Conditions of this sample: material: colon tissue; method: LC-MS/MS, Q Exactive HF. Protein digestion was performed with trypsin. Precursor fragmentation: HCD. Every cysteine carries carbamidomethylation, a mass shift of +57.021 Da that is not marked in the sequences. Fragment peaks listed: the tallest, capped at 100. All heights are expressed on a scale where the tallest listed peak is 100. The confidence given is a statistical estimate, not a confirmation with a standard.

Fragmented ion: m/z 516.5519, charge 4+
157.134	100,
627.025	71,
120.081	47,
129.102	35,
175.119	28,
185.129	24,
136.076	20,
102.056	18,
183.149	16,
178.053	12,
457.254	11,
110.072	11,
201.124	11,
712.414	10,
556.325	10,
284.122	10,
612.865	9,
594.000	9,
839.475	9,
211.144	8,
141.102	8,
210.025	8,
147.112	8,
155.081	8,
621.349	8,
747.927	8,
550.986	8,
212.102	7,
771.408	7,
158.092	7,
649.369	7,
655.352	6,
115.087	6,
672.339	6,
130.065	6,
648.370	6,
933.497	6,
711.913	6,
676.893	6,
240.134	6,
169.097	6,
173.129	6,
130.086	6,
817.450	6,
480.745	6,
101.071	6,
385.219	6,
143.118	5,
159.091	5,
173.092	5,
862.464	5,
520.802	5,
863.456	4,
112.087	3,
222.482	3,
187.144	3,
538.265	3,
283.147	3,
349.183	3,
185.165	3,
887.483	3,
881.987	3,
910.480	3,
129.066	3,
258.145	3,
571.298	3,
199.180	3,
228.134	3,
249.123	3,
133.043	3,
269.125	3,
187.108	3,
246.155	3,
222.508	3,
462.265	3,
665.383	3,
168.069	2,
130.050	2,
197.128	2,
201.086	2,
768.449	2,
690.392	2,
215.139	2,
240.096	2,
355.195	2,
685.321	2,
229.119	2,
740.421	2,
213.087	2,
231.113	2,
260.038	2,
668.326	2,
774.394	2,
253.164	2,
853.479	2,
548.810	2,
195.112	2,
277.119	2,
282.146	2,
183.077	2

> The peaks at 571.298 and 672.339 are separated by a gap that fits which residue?
A difference of 101.041 is observed; it matches threonine (T), residue mass 101.048.

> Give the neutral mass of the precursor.
2062.178 Da, where the mass equals 4 times (m/z − 1.00728).

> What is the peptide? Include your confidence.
{"AIVERAAQLAIRVTNPNAR": "near certain, 99%"}

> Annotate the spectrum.
101.071	imm Q
102.056	imm E
112.087	imm R-NH3
157.134	a_2
158.092	y_1-NH3
173.129	VT-CO internal
175.119	y_1
185.129	b_2
201.124	VT internal
212.102	NP internal
229.119	VE internal
246.155	y_2
385.219	VER internal
457.254	y_4
520.802	y_9++
550.986	y_15+++
556.325	y_10++
571.298	y_5
594.000	y_16+++
612.865	y_11++
627.025	y_17+++
672.339	y_6
676.893	y_12++
712.414	y_13++
747.927	y_14++
771.408	y_7
817.450	y_15-NH3++
839.475	b_8
881.987	y_16-NH3++
910.480	y_8-NH3

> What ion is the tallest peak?
The ion a_2 gives the peak at m/z 157.134; it corresponds to the first 2 residues (AI), charge 1+, minus CO.

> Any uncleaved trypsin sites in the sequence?
2 skipped, after R5 and R12.

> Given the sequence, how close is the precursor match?
The theoretical value, m/z 516.5513, yields a relative error of +1.2 ppm.

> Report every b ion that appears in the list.
b2 and b8.